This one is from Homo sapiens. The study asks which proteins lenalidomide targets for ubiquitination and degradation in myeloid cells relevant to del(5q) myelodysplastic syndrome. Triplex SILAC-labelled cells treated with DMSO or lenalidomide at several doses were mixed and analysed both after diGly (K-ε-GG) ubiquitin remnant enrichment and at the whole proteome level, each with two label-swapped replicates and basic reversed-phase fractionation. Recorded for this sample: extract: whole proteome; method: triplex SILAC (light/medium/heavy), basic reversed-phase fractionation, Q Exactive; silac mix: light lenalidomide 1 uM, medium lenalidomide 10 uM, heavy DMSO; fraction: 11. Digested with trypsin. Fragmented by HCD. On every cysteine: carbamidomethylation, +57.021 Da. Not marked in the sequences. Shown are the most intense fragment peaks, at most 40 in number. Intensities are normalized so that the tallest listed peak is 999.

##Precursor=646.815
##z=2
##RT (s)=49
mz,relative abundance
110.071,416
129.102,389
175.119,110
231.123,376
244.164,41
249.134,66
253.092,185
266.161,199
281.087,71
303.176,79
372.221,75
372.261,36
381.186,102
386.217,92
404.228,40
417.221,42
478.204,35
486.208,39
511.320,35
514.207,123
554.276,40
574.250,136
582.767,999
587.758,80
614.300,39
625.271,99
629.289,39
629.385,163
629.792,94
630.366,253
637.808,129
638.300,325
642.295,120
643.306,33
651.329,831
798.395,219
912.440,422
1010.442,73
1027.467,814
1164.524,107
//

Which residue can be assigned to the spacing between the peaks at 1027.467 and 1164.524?
Subtraction gives 137.057, which matches the residue mass of histidine (H) (137.059).

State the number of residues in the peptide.
The peptide is 10 residues long.

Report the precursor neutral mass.
First m/z − 1.00728, then × 2: 1291.615 Da.

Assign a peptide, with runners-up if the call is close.
KHDNFPHNQR, probability 0.99

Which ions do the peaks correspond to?
y9++ 582.767 | y5 651.329 | y8 1027.467 | y7 912.440 | immonium H 110.071 | precursor-NH3++ 638.300 | y6 798.395 | b2 266.161 | int(HD) 253.092 | y9-NH3++ 574.250 | precursor-H2O++ 637.808 | b5 642.295 | y1 175.119 | y9 1164.524 | b3 381.186 | b5-NH3 625.271 | y2 303.176 | y8-NH3 1010.442 | b2-NH3 249.134 | y3 417.221 | y4 554.276 | a5 614.300 | b4-NH3 478.204

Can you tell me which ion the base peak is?
What appears at m/z 582.767 is y9++, namely the last 9 residues (HDNFPHNQR), charge 2+.

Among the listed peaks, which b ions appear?
b2, b3 and b5.

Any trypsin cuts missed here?
The enzyme failed to cut after K1, giving a count of 1.